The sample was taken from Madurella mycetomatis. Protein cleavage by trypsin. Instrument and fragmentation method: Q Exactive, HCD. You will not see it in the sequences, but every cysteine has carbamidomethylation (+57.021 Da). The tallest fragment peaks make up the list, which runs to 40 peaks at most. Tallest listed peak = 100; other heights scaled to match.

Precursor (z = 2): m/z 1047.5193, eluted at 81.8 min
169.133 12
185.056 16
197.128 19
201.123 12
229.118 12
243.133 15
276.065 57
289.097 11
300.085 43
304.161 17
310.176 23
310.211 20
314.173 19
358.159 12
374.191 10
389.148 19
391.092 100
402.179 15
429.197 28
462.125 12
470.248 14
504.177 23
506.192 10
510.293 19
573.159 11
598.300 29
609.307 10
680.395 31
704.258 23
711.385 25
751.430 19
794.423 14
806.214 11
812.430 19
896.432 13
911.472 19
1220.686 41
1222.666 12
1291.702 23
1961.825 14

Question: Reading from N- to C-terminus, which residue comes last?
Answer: Lysine, written K.

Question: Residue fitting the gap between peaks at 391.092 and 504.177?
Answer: The separation is 113.085, consistent with leucine or isoleucine (L/I) at residue mass 113.084.

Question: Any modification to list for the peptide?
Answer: None.

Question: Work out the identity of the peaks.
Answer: 169.133 (internal-PV-CO); 197.128 (internal-PV); 201.123 (internal-TV); 229.118 (internal-DL); 243.133 (internal-LE); 276.065 (b2); 289.097 (internal-CAG); 310.176 (y2); 310.211 (internal-PVL); 314.173 (internal-LEA); 358.159 (internal-DLE); 389.148 (internal-CDL); 391.092 (b3); 402.179 (internal-LCAG); 429.197 (internal-DLEA); 504.177 (b4); 510.293 (y4); 598.300 (internal-PVLCAG); 680.395 (y6); 704.258 (b6); 751.430 (y7); 911.472 (y8); 1220.686 (y11); 1291.702 (y12)

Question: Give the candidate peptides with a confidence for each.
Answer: {"DCDLEAVAPVLCAGITVYK": "99%"}